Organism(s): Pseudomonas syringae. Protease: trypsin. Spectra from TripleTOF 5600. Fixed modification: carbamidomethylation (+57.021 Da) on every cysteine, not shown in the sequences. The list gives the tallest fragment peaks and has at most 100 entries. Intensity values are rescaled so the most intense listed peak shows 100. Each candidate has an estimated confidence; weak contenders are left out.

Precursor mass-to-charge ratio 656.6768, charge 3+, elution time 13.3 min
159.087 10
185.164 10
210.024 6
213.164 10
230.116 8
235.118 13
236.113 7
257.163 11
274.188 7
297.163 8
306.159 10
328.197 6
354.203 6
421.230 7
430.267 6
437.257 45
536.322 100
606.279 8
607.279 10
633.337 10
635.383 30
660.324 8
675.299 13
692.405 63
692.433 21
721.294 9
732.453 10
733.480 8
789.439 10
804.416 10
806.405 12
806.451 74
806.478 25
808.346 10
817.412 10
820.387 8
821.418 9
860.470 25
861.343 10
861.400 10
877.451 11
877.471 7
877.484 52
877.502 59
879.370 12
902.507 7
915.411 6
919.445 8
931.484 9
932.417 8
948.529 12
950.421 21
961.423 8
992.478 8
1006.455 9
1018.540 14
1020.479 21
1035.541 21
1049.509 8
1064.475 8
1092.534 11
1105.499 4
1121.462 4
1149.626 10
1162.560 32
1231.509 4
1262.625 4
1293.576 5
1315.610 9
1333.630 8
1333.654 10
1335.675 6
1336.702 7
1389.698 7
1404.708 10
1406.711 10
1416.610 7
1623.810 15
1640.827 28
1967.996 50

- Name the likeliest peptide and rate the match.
  IVDPHAWNSAANGVVYVR (confidence 99%)

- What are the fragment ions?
  536.32,y4
806.45,y7
692.41,y6
877.48,y8
1968.00,precursor
437.26,y3
1162.56,b11
635.38,y5
1640.83,y15
860.47,y8-NH3
1020.48,b9
1035.54,y10
1623.81,y15-NH3
1018.54,y10-NH3
235.12,int(PH)
948.53,y9
257.16,y2-NH3
633.34,b6
185.16,a2
213.16,b2
789.44,y7-NH3
1406.71,y13
1315.61,b13-H2O
931.48,y9-NH3
606.28,int(PHAWN)
919.45,y17-NH3 2+
1333.63,b13
274.19,y2
1389.70,y13-NH3
1335.68,y12